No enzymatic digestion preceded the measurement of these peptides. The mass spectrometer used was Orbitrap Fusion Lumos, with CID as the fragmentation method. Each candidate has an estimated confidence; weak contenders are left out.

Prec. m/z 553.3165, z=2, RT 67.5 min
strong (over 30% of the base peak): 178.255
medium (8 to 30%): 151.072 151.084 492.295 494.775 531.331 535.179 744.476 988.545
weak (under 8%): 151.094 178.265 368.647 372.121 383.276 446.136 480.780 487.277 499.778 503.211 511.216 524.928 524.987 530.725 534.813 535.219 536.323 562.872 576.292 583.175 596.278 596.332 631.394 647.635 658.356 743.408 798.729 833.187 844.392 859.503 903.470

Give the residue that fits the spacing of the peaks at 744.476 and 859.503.
The peaks are 115.027 apart, matching aspartate (D) with residue mass 115.027.

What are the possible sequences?
  RIIFTLDEV (confidence 0.99)

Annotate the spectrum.
y5 576.292
b3 383.276
b5 631.394
b6 744.476
b7 859.503
b8 988.545
b8²⁺ 494.775

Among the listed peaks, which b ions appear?
b3, b5, b6, b7 and b8.

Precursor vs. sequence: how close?
Using the theoretical m/z of 553.3162, one obtains an error of +0.5 ppm.